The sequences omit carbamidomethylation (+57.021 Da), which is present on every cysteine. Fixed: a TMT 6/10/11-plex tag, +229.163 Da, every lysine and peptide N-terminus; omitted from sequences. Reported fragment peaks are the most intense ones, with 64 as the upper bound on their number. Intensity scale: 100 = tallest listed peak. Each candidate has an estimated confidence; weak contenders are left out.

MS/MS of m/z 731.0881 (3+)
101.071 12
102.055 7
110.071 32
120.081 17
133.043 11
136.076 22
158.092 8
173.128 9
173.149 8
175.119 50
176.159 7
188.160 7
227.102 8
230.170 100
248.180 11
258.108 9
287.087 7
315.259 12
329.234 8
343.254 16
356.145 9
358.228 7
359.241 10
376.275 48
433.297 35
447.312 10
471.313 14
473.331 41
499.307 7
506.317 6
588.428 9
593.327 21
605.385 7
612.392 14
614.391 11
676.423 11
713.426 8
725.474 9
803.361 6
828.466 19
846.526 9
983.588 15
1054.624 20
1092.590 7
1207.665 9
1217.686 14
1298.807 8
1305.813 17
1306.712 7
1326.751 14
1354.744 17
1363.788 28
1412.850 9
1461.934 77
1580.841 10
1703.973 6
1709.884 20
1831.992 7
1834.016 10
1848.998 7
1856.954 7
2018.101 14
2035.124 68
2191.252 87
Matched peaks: 175.119 is y1 +R; 359.241 is y3 +AL; 1363.788 is y9; 1848.998 is y13; 343.254 is b1 +I; 471.313 is b2 +Q; 828.466 is b5 +LED; 1298.807 is b7 +IK; 1412.850 is b8 +N; 1703.973 is b10 +YQ; 158.092 is y1-NH3; 315.259 is a1; 2191.252 is precursor; 101.071 is imm. Q; 102.055 is imm. E; 136.076 is imm. Y; 230.170 is cleaved tag
Interpretation: IQLEDIKNYQEALR 0.99
PTMs: only the fixed ones; Monoisotopic mass: 2190.2414 Da; Bond coverage: 8 of 13; Protein: Vacuolar protein sorting-associated protein 11 homolog (VPS11, Q9H270); Residues: 518-531; Species: Homo sapiens; Precursor neutral mass: 2190.242 Da

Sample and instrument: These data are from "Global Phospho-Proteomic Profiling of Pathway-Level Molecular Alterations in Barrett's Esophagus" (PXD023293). This one is from Homo sapiens. The peptides result from digestion with trypsin. Acquisition instrument: Q Exactive HF-X. Note that fragments of known charge are reported as if singly charged.